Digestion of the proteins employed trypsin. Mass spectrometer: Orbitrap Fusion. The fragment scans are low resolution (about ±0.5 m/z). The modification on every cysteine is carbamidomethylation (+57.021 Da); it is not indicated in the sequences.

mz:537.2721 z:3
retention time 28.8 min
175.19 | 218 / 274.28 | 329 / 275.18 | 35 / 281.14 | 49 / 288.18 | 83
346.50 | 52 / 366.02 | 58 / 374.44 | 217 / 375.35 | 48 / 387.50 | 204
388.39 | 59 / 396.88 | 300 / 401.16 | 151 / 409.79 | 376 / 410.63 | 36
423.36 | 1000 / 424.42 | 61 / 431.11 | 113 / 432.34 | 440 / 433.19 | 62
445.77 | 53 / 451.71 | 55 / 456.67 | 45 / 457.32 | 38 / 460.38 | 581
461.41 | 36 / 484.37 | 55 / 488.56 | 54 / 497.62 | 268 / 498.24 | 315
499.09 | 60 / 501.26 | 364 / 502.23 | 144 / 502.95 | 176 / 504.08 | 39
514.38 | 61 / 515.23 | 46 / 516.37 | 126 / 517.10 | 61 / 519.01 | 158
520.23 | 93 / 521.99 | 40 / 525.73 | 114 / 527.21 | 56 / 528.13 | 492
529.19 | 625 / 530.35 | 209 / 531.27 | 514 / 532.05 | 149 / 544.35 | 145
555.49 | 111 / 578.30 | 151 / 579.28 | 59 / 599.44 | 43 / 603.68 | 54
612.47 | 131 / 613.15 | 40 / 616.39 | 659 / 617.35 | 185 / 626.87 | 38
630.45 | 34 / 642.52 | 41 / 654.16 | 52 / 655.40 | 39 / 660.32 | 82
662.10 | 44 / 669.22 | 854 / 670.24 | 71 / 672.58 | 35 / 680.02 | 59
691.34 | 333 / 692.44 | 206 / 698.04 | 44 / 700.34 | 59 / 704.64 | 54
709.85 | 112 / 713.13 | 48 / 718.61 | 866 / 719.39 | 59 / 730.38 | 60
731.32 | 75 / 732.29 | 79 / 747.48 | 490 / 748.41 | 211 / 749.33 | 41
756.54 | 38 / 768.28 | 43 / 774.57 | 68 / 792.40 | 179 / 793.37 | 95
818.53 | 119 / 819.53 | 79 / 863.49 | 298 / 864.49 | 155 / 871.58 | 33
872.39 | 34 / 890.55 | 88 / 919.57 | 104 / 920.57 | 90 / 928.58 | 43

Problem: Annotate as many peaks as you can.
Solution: 175.19 y1+ +R, 274.28 y2+ +V, 501.26 y4+ +NI, 616.39 y5+ +D, 747.48 y6+ +M, 374.44 y6++, 818.53 y7+ +A, 409.79 y7++, 919.57 y8+ +T, 460.38 y8++, 578.30 b4+, 691.34 b5+ +I, 792.40 b6+ +T, 396.88 b6++, 863.49 b7+ +A, 432.34 b7++, 555.49 b9++ +MD, 612.47 b10++ +N, 669.22 b11++ +I, 718.61 b12++ +V, 484.37 y4-NH3+, 423.36 b7-H2O++, 531.27 parent-H2O+++, 502.23 y4+ isotope, 579.28 b4+ isotope, 617.35 y5+ isotope, 748.41 y6+ isotope, 793.37 b6+ isotope, 819.53 y7+ isotope, 864.49 b7+ isotope

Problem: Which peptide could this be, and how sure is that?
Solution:
1) REEYITAMDNIVR (99%)

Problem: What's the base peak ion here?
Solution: The ion b7-H2O++ accounts for m/z 423.36: the first 7 residues (REEYITA), charge 2+ after loss of water.

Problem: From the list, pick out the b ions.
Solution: b4, b5, b6, b7, b9, b10, b11 and b12.